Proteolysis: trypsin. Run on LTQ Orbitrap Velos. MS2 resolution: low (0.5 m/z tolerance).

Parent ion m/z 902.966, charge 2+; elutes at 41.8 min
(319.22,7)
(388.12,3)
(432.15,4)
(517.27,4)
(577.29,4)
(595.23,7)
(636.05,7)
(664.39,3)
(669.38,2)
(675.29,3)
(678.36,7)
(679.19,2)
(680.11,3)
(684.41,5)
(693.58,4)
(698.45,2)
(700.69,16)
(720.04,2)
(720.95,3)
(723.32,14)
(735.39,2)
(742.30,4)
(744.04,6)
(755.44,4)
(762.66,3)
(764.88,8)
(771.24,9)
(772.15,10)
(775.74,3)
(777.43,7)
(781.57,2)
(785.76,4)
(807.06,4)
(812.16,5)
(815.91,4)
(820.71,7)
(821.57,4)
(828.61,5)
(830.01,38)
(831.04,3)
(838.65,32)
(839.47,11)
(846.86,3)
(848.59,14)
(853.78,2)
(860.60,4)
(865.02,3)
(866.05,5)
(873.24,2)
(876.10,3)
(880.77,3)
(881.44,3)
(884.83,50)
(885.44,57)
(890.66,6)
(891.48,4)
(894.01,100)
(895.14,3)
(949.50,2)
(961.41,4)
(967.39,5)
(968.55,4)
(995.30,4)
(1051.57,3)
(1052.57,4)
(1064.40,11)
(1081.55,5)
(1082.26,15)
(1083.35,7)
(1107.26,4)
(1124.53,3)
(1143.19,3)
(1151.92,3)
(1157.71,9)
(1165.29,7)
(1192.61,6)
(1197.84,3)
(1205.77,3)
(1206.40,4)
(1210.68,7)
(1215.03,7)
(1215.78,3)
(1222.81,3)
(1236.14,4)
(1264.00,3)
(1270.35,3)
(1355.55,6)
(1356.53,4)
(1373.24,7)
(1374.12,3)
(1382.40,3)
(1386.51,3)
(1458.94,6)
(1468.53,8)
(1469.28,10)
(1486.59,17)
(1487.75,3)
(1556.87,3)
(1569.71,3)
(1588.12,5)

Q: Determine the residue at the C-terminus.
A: It is lysine (K).

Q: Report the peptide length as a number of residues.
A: Residues: 14.

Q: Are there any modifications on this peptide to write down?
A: No, there is none to report.

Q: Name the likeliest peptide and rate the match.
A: EFEEYIRDKYITAK [0.99]

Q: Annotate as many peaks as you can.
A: 319.22: y3 | 388.12: b3-H2O | 432.15: y4 | 577.29: y5-H2O | 595.23: y5 | 680.11: b5-H2O | 700.69: y11(2+) | 723.32: y6 | 764.88: y12(2+) | 830.01: b13(2+) | 838.65: y13(2+) or y7 | 894.01: p-H2O(2+) | 967.39: b7 | 1064.40: b8-H2O | 1082.26: b8 | 1083.35: b8 M+1 | 1355.55: b10-H2O | 1468.53: b11-H2O | 1486.59: b11 | 1487.75: b11 M+1 | 1569.71: b12-H2O

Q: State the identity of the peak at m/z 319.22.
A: The ion at m/z 319.22 is y3, corresponding to the last 3 residues (TAK), charge 1+.

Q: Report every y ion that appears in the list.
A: y3, y4, y5, y6, y11 and y12.

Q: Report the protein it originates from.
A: Transcription elongation regulator 1 (TCERG1, O14776), residues 1003 to 1016.

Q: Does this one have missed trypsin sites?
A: Missed sites: 2, after R7 and K9.